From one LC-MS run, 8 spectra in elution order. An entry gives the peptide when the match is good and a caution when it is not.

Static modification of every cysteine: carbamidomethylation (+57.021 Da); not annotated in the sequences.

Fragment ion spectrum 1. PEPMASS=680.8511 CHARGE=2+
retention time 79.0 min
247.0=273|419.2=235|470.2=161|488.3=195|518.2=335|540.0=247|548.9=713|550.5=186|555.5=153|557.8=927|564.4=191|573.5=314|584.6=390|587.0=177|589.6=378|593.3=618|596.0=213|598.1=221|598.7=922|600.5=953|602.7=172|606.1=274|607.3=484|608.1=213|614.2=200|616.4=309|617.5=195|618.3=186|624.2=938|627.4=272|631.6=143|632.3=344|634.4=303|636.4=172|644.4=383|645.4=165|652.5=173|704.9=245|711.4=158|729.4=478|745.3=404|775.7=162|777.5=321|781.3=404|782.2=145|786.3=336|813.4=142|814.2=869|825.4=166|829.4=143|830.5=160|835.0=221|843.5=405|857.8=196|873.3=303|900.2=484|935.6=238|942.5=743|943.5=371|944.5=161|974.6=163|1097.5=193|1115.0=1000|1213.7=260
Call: GLN[+0.9840]TTKLNVGDVE
Confidence: 95%
Chemical formula: C57H97N15O23
Calculated monoisotopic mass: 1359.6882 Da
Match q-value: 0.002
Protein match: Triosephosphate isomerase (tpi1, P07669)
Taxon: Schizosaccharomyces pombe
Order not fixed by the main ion series: N3-T4, G10-D11
Peak identities:
247.0=273 y2|419.2=235 y4|470.2=161 b5-H2O|488.3=195 b5|518.2=335 y5|540.0=247 unknown|548.9=713 unknown|550.5=186 unknown|555.5=153 unknown|557.8=927 b11++|564.4=191 unknown|573.5=314 unknown|584.6=390 unknown|587.0=177 unknown|589.6=378 unknown|593.3=618 unknown|596.0=213 y11++|598.1=221 unknown|598.7=922 unknown|600.5=953 unknown|602.7=172 unknown|606.1=274 unknown|607.3=484 unknown|608.1=213 unknown|614.2=200 y6-H2O|616.4=309 b6|617.5=195 unknown|618.3=186 unknown|624.2=938 unknown|627.4=272 unknown|631.6=143 unknown|632.3=344 y6|634.4=303 unknown|636.4=172 unknown|644.4=383 unknown|645.4=165 unknown|652.5=173 y12++|704.9=245 unknown|711.4=158 b7-H2O|729.4=478 b7|745.3=404 y7|775.7=162 unknown|777.5=321 unknown|781.3=404 unknown|782.2=145 unknown|786.3=336 unknown|813.4=142 unknown|814.2=869 unknown|825.4=166 b8-H2O|829.4=143 unknown|830.5=160 unknown|835.0=221 unknown|843.5=405 b8|857.8=196 unknown|873.3=303 y8|900.2=484 unknown|935.6=238 unknown|942.5=743 b9|943.5=371 b9 13C|944.5=161 unknown|974.6=163 y9|1097.5=193 b11-NH3|1115.0=1000 unknown|1213.7=260 b12

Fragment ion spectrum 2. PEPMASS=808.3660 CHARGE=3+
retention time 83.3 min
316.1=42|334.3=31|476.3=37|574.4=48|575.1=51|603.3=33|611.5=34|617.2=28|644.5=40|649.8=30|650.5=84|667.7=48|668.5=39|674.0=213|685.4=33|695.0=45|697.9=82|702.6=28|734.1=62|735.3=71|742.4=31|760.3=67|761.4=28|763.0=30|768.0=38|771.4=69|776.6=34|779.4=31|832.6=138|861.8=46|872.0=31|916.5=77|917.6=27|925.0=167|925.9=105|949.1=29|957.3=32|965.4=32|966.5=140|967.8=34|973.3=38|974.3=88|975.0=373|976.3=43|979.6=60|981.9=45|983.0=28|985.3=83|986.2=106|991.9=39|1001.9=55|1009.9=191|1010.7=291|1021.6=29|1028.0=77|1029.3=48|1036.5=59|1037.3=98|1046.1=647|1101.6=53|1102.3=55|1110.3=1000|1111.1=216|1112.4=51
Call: QQPLQNHSDVGN[+0.9840]GSAEGQVAAEW
Confidence: 65%
Close rivals: QQPLQN[+0.9840]HSDVGNGSAEGQVAAEW - 5%
Peak identities (top candidate):
316.1=42 y2-H2O|334.3=31 y2|476.3=37 y4|574.4=48 unknown|575.1=51 unknown|603.3=33 unknown|611.5=34 unknown|617.2=28 unknown|644.5=40 unknown|649.8=30 unknown|650.5=84 unknown|667.7=48 unknown|668.5=39 unknown|674.0=213 unknown|685.4=33 unknown|695.0=45 unknown|697.9=82 unknown|702.6=28 unknown|734.1=62 unknown|735.3=71 unknown|742.4=31 unknown|760.3=67 y7|761.4=28 y7 13C|763.0=30 unknown|768.0=38 b15++|771.4=69 unknown|776.6=34 unknown|779.4=31 unknown|832.6=138 b16++|861.8=46 unknown|872.0=31 unknown|916.5=77 unknown|917.6=27 unknown|925.0=167 b18++|925.9=105 unknown|949.1=29 unknown|957.3=32 unknown|965.4=32 unknown|966.5=140 unknown|967.8=34 unknown|973.3=38 unknown|974.3=88 b19++|975.0=373 unknown|976.3=43 unknown|979.6=60 unknown|981.9=45 unknown|983.0=28 unknown|985.3=83 unknown|986.2=106 unknown|991.9=39 unknown|1001.9=55 unknown|1009.9=191 b20++|1010.7=291 unknown|1021.6=29 unknown|1028.0=77 unknown|1029.3=48 unknown|1036.5=59 unknown|1037.3=98 unknown|1046.1=647 unknown|1101.6=53 unknown|1102.3=55 unknown|1110.3=1000 b22++|1111.1=216 unknown|1112.4=51 unknown

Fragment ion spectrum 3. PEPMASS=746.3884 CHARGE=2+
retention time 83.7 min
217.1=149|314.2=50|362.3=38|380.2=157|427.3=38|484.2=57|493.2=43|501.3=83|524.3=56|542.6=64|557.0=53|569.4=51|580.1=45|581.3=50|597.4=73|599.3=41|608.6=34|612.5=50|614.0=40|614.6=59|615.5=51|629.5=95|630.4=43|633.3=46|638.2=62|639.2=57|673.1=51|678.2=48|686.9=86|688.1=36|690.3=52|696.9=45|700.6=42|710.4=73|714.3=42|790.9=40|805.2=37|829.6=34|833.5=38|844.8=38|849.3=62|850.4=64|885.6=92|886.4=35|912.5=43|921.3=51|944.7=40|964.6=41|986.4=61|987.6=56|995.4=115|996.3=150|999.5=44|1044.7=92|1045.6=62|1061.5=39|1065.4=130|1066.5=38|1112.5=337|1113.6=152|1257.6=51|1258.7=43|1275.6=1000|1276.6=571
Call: VDVLGKDGTNIYPT
Confidence: 99%
Chemical formula: C66H106N16O23
Calculated monoisotopic mass: 1490.7617 Da
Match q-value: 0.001
Protein match: Uncharacterized protein C12G12.07c (SPAC12G12.07c, Q09871)
Taxon: Schizosaccharomyces pombe
Order not fixed by the main ion series: D2-V3, K6-T9
Peak identities:
217.1=149 y2|314.2=50 b3|362.3=38 unknown|380.2=157 y3|427.3=38 b4|484.2=57 b5|493.2=43 y4|501.3=83 unknown|524.3=56 unknown|542.6=64 unknown|557.0=53 unknown|569.4=51 unknown|580.1=45 unknown|581.3=50 unknown|597.4=73 unknown|599.3=41 unknown|608.6=34 unknown|612.5=50 unknown|614.0=40 unknown|614.6=59 unknown|615.5=51 unknown|629.5=95 b12-H2O++|630.4=43 unknown|633.3=46 unknown|638.2=62 unknown|639.2=57 unknown|673.1=51 unknown|678.2=48 unknown|686.9=86 b13++|688.1=36 unknown|690.3=52 y6-H2O|696.9=45 y13++|700.6=42 unknown|710.4=73 b7-NH3|714.3=42 unknown|790.9=40 unknown|805.2=37 unknown|829.6=34 unknown|833.5=38 unknown|844.8=38 unknown|849.3=62 unknown|850.4=64 unknown|885.6=92 b9|886.4=35 b9 13C|912.5=43 unknown|921.3=51 unknown|944.7=40 unknown|964.6=41 unknown|986.4=61 unknown|987.6=56 unknown|995.4=115 unknown|996.3=150 unknown|999.5=44 b10|1044.7=92 unknown|1045.6=62 unknown|1061.5=39 unknown|1065.4=130 y10|1066.5=38 y10 13C|1112.5=337 b11|1113.6=152 b11 13C|1257.6=51 b12-H2O|1258.7=43 unknown|1275.6=1000 b12|1276.6=571 b12 13C

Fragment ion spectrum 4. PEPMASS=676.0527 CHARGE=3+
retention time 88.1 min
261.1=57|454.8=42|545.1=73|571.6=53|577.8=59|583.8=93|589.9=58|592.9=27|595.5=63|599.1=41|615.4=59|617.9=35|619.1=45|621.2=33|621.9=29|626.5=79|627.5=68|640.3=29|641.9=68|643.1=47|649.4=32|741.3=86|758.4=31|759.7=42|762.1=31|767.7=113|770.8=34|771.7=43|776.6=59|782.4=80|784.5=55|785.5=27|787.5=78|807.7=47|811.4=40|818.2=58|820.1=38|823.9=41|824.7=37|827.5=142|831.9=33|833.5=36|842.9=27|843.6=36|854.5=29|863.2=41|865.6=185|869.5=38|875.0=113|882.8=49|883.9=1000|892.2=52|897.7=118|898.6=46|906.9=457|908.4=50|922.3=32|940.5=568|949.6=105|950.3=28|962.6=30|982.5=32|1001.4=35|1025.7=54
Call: LTSAIKVALQN[+0.9840]KEGPTLIE
Confidence: 85%
Chemical formula: C90H156N22O30
Calculated monoisotopic mass: 2025.1358 Da
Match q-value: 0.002
Protein match: Probable pyruvate decarboxylase Pdc101 (pdc101, Q92345)
Taxon: Schizosaccharomyces pombe
Order not fixed by the main ion series: L1-T2, S3-A8, N11-K12, E13-L17
Peak identities:
261.1=57 y2|454.8=42 unknown|545.1=73 unknown|571.6=53 unknown|577.8=59 unknown|583.8=93 unknown|589.9=58 unknown|592.9=27 unknown|595.5=63 unknown|599.1=41 unknown|615.4=59 unknown|617.9=35 unknown|619.1=45 unknown|621.2=33 unknown|621.9=29 unknown|626.5=79 unknown|627.5=68 unknown|640.3=29 unknown|641.9=68 unknown|643.1=47 unknown|649.4=32 unknown|741.3=86 unknown|758.4=31 y7|759.7=42 unknown|762.1=31 unknown|767.7=113 b15-H2O++ or b8-NH3|770.8=34 unknown|771.7=43 unknown|776.6=59 unknown|782.4=80 unknown|784.5=55 b8|785.5=27 b8 13C|787.5=78 unknown|807.7=47 unknown|811.4=40 unknown|818.2=58 unknown|820.1=38 unknown|823.9=41 unknown|824.7=37 unknown|827.5=142 unknown|831.9=33 unknown|833.5=36 unknown|842.9=27 unknown|843.6=36 unknown|854.5=29 unknown|863.2=41 unknown|865.6=185 unknown|869.5=38 unknown|875.0=113 unknown|882.8=49 unknown|883.9=1000 b17++|892.2=52 unknown|897.7=118 b9|898.6=46 b9 13C|906.9=457 y17++|908.4=50 unknown|922.3=32 unknown|940.5=568 b18++|949.6=105 unknown|950.3=28 unknown|962.6=30 unknown|982.5=32 unknown|1001.4=35 y9|1025.7=54 b10

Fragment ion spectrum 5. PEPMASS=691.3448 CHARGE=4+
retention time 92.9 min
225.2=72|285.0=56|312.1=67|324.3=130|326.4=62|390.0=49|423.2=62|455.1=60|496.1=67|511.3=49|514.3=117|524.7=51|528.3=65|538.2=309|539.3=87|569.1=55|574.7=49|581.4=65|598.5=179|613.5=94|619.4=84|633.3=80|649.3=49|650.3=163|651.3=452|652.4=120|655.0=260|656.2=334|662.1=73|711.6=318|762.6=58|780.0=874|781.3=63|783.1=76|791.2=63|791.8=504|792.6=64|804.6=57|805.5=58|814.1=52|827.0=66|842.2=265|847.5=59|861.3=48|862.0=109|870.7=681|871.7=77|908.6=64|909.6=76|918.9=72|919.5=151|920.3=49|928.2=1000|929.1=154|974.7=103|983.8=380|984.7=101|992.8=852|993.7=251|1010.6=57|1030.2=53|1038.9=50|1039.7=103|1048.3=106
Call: SHVVDLQEDGTCLLYIDRHLIHE
Confidence: 99%
Chemical formula: C120H188N34O39S
Calculated monoisotopic mass: 2761.3494 Da
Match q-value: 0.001
Protein match: 3-isopropylmalate dehydratase (leu2, O14289)
Taxon: Schizosaccharomyces pombe
Order not fixed by the main ion series: S1-H2, Y15-I16, R18-H19, H22-E23
Peak identities:
225.2=72 b2|285.0=56 y2|312.1=67 unknown|324.3=130 b3|326.4=62 unknown|390.0=49 unknown|423.2=62 b4|455.1=60 unknown|496.1=67 unknown|511.3=49 y4|514.3=117 unknown|524.7=51 unknown|528.3=65 unknown|538.2=309 b5|539.3=87 b5 13C|569.1=55 unknown|574.7=49 unknown|581.4=65 unknown|598.5=179 y9++|613.5=94 unknown|619.4=84 y15+++|633.3=80 b6-H2O|649.3=49 unknown|650.3=163 unknown|651.3=452 b6|652.4=120 b6 13C|655.0=260 y10++|656.2=334 unknown|662.1=73 unknown|711.6=318 y11++|762.6=58 unknown|780.0=874 unknown|781.3=63 unknown|783.1=76 unknown|791.2=63 unknown|791.8=504 y12++|792.6=64 unknown|804.6=57 y6|805.5=58 unknown|814.1=52 unknown|827.0=66 unknown|842.2=265 y13++|847.5=59 unknown|861.3=48 unknown|862.0=109 unknown|870.7=681 y14++|871.7=77 unknown|908.6=64 b8|909.6=76 unknown|918.9=72 unknown|919.5=151 y7|920.3=49 y7 13C|928.2=1000 y15++|929.1=154 unknown|974.7=103 unknown|983.8=380 unknown|984.7=101 unknown|992.8=852 y16++|993.7=251 unknown|1010.6=57 unknown|1030.2=53 unknown|1038.9=50 unknown|1039.7=103 unknown|1048.3=106 unknown

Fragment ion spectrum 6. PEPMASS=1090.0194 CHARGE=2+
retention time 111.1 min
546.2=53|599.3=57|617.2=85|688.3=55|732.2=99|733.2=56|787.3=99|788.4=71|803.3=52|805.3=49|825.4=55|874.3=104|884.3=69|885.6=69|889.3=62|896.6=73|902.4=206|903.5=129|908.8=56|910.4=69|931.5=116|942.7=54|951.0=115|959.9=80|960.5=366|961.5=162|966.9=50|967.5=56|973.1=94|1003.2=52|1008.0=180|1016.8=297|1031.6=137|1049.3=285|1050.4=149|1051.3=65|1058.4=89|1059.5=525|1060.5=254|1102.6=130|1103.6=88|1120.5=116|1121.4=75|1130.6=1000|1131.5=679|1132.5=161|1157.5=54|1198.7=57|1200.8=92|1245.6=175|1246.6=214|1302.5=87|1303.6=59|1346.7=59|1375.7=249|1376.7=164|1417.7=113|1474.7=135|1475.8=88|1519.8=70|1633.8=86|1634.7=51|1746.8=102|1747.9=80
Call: AYGWNIVRVAN[+0.9840]GDTDLDGIE
Confidence: 98%
Chemical formula: C95H143N25O34
Calculated monoisotopic mass: 2178.0229 Da
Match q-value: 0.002
Protein match: Probable transketolase (SPBC2G5.05, Q9URM2)
Taxon: Schizosaccharomyces pombe
Order not fixed by the main ion series: A1-Y2, G3-I6, T14-D15, I19-E20
Peak identities:
546.2=53 y5|599.3=57 unknown|617.2=85 unknown|688.3=55 b6-NH3|732.2=99 unknown|733.2=56 unknown|787.3=99 b7-NH3|788.4=71 unknown|803.3=52 unknown|805.3=49 unknown|825.4=55 unknown|874.3=104 unknown|884.3=69 unknown|885.6=69 unknown|889.3=62 unknown|896.6=73 unknown|902.4=206 unknown|903.5=129 unknown|908.8=56 unknown|910.4=69 unknown|931.5=116 b17++|942.7=54 unknown|951.0=115 unknown|959.9=80 b18++|960.5=366 b8|961.5=162 b8 13C|966.9=50 unknown|967.5=56 unknown|973.1=94 y18++|1003.2=52 unknown|1008.0=180 unknown|1016.8=297 unknown|1031.6=137 a9|1049.3=285 y10|1050.4=149 y10 13C|1051.3=65 unknown|1058.4=89 unknown|1059.5=525 b9|1060.5=254 b9 13C|1102.6=130 a10|1103.6=88 unknown|1120.5=116 y11|1121.4=75 y11 13C|1130.6=1000 b10|1131.5=679 b10 13C|1132.5=161 unknown|1157.5=54 unknown|1198.7=57 unknown|1200.8=92 unknown|1245.6=175 b11|1246.6=214 unknown|1302.5=87 b12|1303.6=59 b12 13C|1346.7=59 unknown|1375.7=249 y13|1376.7=164 y13 13C|1417.7=113 b13|1474.7=135 y14|1475.8=88 y14 13C|1519.8=70 unknown|1633.8=86 b15|1634.7=51 b15 13C|1746.8=102 b16|1747.9=80 b16 13C

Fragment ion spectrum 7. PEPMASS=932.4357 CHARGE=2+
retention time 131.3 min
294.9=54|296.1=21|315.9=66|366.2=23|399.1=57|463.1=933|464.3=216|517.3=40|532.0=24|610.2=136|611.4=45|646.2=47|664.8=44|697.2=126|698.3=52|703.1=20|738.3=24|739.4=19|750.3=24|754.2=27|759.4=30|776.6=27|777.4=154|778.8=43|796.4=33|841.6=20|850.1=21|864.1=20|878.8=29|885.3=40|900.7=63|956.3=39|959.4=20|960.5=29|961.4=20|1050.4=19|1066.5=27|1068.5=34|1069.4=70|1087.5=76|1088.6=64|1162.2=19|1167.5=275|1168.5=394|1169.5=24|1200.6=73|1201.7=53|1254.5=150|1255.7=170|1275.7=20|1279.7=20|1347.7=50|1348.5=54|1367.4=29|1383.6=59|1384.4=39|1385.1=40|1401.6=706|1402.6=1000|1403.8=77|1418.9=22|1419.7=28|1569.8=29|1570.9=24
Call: N[+0.9840]GCLAFLKYVSFPAM[+15.9949]E
Confidence: 98%
Chemical formula: C85H126N18O25S2
Calculated monoisotopic mass: 1862.8583 Da
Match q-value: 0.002
Protein match: Tyrosine--tRNA ligase, cytoplasmic (tys1, O14055)
Taxon: Schizosaccharomyces pombe
Order not fixed by the main ion series: N1-A5, P13-A14, M15-E16
Peak identities:
294.9=54 y2|296.1=21 unknown|315.9=66 b3-NH3|366.2=23 unknown|399.1=57 unknown|463.1=933 y4|464.3=216 y4 13C|517.3=40 unknown|532.0=24 unknown|610.2=136 y5|611.4=45 unknown|646.2=47 b6-H2O|664.8=44 unknown|697.2=126 y6|698.3=52 y6 13C|703.1=20 unknown|738.3=24 unknown|739.4=19 unknown|750.3=24 unknown|754.2=27 unknown|759.4=30 b7-H2O|776.6=27 unknown|777.4=154 b7|778.8=43 unknown|796.4=33 unknown|841.6=20 unknown|850.1=21 unknown|864.1=20 unknown|878.8=29 unknown|885.3=40 unknown|900.7=63 unknown|956.3=39 unknown|959.4=20 y8|960.5=29 unknown|961.4=20 unknown|1050.4=19 b9-H2O|1066.5=27 unknown|1068.5=34 b9|1069.4=70 y9-H2O|1087.5=76 y9|1088.6=64 y9 13C|1162.2=19 unknown|1167.5=275 b10|1168.5=394 unknown|1169.5=24 unknown|1200.6=73 y10|1201.7=53 y10 13C|1254.5=150 b11|1255.7=170 unknown|1275.7=20 unknown|1279.7=20 unknown|1347.7=50 y11|1348.5=54 unknown|1367.4=29 unknown|1383.6=59 b12-H2O|1384.4=39 b12-H2O 13C|1385.1=40 unknown|1401.6=706 b12|1402.6=1000 unknown|1403.8=77 unknown|1418.9=22 unknown|1419.7=28 unknown|1569.8=29 b14|1570.9=24 b14 13C

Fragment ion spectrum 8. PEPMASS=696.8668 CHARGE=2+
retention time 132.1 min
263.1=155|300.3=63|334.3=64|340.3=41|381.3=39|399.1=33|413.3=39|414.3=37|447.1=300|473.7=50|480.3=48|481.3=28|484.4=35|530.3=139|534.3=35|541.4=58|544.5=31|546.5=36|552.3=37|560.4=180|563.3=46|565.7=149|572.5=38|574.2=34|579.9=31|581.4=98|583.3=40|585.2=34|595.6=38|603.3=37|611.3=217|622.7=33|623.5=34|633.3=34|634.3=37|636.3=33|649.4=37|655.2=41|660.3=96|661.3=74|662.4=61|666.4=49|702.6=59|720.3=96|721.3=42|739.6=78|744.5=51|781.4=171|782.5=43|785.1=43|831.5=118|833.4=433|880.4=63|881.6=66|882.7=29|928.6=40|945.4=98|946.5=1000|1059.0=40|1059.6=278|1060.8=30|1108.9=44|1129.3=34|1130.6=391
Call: [+26.0157]-LATSYSALILADE
Confidence: 85%
Calculated monoisotopic mass: 1391.7184 Da
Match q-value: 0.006
Order not fixed by the main ion series: L1-S4, D12-E13
Peak identities:
263.1=155 y2|300.3=63 unknown|334.3=64 y3|340.3=41 unknown|381.3=39 b4-H2O|399.1=33 b4|413.3=39 unknown|414.3=37 unknown|447.1=300 y4|473.7=50 unknown|480.3=48 unknown|481.3=28 unknown|484.4=35 unknown|530.3=139 unknown|534.3=35 a5|541.4=58 unknown|544.5=31 unknown|546.5=36 unknown|552.3=37 unknown|560.4=180 y5|563.3=46 unknown|565.7=149 unknown|572.5=38 unknown|574.2=34 unknown|579.9=31 unknown|581.4=98 unknown|583.3=40 unknown|585.2=34 unknown|595.6=38 unknown|603.3=37 unknown|611.3=217 unknown|622.7=33 unknown|623.5=34 unknown|633.3=34 unknown|634.3=37 unknown|636.3=33 unknown|649.4=37 b6|655.2=41 unknown|660.3=96 unknown|661.3=74 unknown|662.4=61 unknown|666.4=49 unknown|702.6=59 unknown|720.3=96 b7|721.3=42 b7 13C|739.6=78 unknown|744.5=51 y7|781.4=171 unknown|782.5=43 unknown|785.1=43 unknown|831.5=118 y8|833.4=433 b8|880.4=63 unknown|881.6=66 unknown|882.7=29 unknown|928.6=40 b9-H2O|945.4=98 unknown|946.5=1000 b9|1059.0=40 unknown|1059.6=278 b10|1060.8=30 unknown|1108.9=44 unknown|1129.3=34 unknown|1130.6=391 b11

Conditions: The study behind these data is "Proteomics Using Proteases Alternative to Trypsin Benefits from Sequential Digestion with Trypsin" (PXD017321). Source species: Schizosaccharomyces pombe OY26. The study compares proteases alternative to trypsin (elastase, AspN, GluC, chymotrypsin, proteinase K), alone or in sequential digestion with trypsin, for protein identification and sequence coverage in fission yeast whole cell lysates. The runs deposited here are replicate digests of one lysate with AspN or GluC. Sample conditions: strain: oy26; material: whole cell lysate; extract: in-gel digest with GluC. Proteolysis was carried out with Glu-C. Run on LTQ Orbitrap Elite, fragmented with CID. Fragment masses are of low resolution, good to about 0.5 m/z.